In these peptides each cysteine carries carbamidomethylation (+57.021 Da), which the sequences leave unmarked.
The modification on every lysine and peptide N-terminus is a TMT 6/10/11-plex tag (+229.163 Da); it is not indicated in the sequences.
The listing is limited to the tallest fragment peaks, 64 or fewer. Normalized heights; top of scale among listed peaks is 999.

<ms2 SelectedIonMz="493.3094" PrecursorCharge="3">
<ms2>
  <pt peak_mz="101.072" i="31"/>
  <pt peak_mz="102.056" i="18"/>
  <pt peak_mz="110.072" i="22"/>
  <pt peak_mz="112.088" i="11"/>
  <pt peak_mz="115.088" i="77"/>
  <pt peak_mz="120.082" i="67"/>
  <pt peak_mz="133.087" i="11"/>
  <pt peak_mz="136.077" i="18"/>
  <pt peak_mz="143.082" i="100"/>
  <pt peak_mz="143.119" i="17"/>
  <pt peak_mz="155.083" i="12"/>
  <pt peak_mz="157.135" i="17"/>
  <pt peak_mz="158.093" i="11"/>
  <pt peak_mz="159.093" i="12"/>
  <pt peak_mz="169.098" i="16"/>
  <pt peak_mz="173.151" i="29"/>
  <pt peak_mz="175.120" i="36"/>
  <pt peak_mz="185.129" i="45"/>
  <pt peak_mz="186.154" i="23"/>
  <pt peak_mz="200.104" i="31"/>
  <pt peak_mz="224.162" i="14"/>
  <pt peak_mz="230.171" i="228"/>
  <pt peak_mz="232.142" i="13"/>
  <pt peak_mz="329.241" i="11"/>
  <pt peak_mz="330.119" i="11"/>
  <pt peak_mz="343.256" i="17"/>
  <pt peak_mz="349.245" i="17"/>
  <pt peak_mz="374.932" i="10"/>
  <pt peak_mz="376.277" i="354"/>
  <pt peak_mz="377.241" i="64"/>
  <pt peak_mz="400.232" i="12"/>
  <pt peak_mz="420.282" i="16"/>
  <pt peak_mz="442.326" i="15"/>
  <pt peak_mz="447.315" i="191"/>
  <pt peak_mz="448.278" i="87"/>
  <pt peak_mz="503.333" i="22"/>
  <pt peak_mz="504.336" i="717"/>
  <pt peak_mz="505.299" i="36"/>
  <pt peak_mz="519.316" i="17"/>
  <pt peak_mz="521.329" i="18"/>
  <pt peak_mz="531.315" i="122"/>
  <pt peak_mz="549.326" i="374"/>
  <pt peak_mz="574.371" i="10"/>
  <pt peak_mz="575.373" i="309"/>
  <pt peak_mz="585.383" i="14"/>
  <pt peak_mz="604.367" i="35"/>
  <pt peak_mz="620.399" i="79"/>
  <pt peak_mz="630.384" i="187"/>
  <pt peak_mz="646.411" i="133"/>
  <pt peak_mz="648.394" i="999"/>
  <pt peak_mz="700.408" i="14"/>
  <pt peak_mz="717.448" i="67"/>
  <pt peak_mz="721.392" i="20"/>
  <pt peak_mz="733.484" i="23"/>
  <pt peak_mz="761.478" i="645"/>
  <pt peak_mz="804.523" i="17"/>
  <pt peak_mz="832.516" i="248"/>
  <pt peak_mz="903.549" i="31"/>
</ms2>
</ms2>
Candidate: FATVLAAAGAK
Confidence in the match: firm
Other possibilities: nothing close
Modified residues: only the fixed ones | Chemical formula: C63[13C]8H118N14[15N]2O17 | Theoretical neutral mass: 1476.9070 Da | Precursor mass error: -0.4 ppm | Backbone bonds with an ion: 10 of 10 | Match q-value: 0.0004 | Neutral mass: 1476.906 Da | Order not shown by the fragments: none
Peak annotations: 115.088 (int(AA-28)); 120.082 (imm(F)); 143.082 (int(AA)); 157.135 (int(LA-28)); 185.129 (int(LA)); 200.104 (int(AAG)); 224.162 (y2^2); 230.171 (whole tag); 349.245 (a1); 376.277 (y1); 377.241 (b1); 420.282 (a2); 447.315 (y2); 448.278 (b2); 504.336 (y3); 521.329 (a3); 531.315 (b3-18); 549.326 (b3); 575.373 (y4); 620.399 (a4); 630.384 (b4-18); 646.411 (y5); 648.394 (b4); 717.448 (y6); 733.484 (a5); 761.478 (b5); 804.523 (a6); 832.516 (b6); 903.549 (b7)

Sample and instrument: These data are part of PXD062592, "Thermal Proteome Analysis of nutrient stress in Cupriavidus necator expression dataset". The sample was sourced from Cupriavidus necator H16. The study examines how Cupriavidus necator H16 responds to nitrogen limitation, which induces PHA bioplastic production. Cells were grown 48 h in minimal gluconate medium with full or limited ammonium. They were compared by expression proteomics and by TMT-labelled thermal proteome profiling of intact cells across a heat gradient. Sample conditions: strain: H16; material: cells. Protease for the digest: trypsin. Spectra were acquired on Q Exactive. Multiply charged fragments may be listed at their singly charged m/z, since the data were charge-deconvoluted.